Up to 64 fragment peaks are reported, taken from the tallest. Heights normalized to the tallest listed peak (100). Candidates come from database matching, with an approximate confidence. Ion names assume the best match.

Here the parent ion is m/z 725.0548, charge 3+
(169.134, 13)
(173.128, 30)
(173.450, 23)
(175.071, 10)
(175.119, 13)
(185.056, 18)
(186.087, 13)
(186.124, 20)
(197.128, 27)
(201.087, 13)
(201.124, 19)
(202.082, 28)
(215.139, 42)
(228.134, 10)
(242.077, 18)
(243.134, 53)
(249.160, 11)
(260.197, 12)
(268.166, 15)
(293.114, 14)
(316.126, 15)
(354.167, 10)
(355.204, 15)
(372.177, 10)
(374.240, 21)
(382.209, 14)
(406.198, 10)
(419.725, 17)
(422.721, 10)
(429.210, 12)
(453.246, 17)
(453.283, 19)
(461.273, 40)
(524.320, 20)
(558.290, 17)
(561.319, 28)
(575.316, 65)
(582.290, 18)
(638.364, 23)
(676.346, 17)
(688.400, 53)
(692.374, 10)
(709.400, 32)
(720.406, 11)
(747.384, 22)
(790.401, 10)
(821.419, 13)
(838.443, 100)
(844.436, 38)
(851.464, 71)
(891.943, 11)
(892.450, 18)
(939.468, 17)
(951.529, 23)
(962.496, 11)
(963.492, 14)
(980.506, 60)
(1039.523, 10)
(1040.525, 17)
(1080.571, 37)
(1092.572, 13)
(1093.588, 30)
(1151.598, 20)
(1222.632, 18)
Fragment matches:
260.20,y2
374.24,y3
461.27,y4
575.32,y5
688.40,y6
851.46,y7
980.51,y8
1093.59,y9
1222.63,y10
453.28,b5
524.32,b6
638.36,b7
709.40,b8
355.20,b8++
838.44,b9
419.73,b9++
951.53,b10
1080.57,b11
558.29,y5-NH3
962.50,y8-H2O
692.37,b8-NH3
821.42,b9-NH3
891.94,b17-NH3++
169.13,internal PV-CO
186.09,internal AN
186.12,internal GK
197.13,internal PV
201.09,internal AE
202.08,internal NS
215.14,internal EI-CO
228.13,internal LN
243.13,internal EI
268.17,internal PVA
293.11,internal EY
316.13,internal NSN
354.17,internal EIE-H2O
372.18,internal EIE
382.21,internal PVAN
406.20,internal IEY
429.21,internal LNSN
453.25,internal PVANA
582.29,internal PVANAE
892.45,b17-NH3++ isotope
Assignment: AGKPVANAEIEIEYLNSNIK 0.99
Mods: none
Elemental formula: C96H157N25O32
Calculated mass: 2172.1426 Da
Mass error: -0.0 ppm
Explained intensity: 75%
Bonds covered: 14 of 19
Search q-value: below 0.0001
Organism: Fusobacterium nucleatum
Measured neutral mass: 2172.143 Da

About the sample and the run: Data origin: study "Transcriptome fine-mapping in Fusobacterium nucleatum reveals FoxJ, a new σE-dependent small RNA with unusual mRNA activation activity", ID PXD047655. organism=Fusobacterium nucleatum subsp. nucleatum ATCC 23726. Recorded for this sample: strain: ATCC 23726; material: cells; genome: NZ_CP028109.1. Protein digestion was performed with trypsin. Setup: Orbitrap Fusion, HCD.